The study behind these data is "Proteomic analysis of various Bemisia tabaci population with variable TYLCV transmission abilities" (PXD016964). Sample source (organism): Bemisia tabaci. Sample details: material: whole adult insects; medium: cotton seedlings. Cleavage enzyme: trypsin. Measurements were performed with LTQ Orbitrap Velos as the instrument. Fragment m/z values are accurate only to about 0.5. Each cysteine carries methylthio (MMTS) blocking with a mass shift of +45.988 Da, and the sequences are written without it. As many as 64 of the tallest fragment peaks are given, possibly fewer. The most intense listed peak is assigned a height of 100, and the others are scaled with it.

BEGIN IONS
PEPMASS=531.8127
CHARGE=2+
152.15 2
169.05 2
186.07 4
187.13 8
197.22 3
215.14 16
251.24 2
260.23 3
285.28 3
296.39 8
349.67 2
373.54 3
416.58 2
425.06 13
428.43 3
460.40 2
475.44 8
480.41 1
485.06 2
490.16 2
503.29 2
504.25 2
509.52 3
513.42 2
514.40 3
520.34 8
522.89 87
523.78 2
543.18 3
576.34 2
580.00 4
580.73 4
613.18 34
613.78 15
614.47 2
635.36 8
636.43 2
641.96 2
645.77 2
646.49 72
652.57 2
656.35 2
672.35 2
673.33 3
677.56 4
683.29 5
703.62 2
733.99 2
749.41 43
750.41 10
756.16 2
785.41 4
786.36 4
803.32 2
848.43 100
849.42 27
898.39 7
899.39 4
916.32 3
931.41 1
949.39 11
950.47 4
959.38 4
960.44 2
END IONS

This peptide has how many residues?
9 residues in total.

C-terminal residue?
Lysine (K).

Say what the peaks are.
187.13 → a(2)
197.22 → b(2)-H2O
215.14 → b(2)
260.23 → y(2)
425.06 → y(7) 2+
475.44 → y(8) 2+
520.34 → y(4)
522.89 → prec-H2O 2+
543.18 → b(5)
635.36 → y(5)
636.43 → y(5) isotope
672.35 → b(6)-H2O
673.33 → b(6)-NH3
749.41 → y(6)
750.41 → y(6) isotope
785.41 → b(7)-H2O
803.32 → b(7)
848.43 → y(7)
849.42 → y(7) isotope
898.39 → b(8)-H2O
949.39 → y(8)
950.47 → y(8) isotope

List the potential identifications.
LTVNDFIIK - 0.99

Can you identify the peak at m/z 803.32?
mz=803.32; ion=b(7); description=the first 7 residues (LTVNDFI), charge 1+

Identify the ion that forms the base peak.
m/z 848.43 is due to y(7), that is, the last 7 residues (VNDFIIK), charge 1+.